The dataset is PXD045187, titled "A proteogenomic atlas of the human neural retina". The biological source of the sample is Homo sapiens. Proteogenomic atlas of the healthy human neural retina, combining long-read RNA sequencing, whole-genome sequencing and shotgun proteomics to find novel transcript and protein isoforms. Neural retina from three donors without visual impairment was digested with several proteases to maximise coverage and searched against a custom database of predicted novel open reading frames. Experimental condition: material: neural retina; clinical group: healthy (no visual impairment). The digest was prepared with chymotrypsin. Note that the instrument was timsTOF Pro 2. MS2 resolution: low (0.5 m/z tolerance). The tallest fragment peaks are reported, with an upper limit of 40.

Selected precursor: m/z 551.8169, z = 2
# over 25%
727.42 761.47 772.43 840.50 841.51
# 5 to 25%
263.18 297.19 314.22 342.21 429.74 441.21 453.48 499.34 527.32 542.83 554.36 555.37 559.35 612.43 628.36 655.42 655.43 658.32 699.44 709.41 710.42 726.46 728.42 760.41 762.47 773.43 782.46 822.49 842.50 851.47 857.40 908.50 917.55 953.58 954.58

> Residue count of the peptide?
Residue count: 12.

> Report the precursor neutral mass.
1101.619 Da, found by subtracting 1.00728 from the m/z and multiplying the difference by 2.

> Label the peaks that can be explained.
263.18  y2
761.47  y7
917.55  y9
342.21  b5
527.32  b7
628.36  b8
727.42  b9
840.50  b10
953.58  b11
559.35  y5-NH3
709.41  b9-H2O
822.49  b10-H2O
314.22  a5
499.34  a7
699.44  a9
542.83  p-H2O++
728.42  b9 iso1
762.47  y7 iso1
841.51  b10 iso1
954.58  b11 iso1

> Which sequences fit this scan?
* GGAGVGKTVLIM	secure

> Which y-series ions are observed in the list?
y2, y7 and y9.

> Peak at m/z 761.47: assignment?
The m/z 761.47 peak is y7, meaning the last 7 residues (GKTVLIM), charge 1+.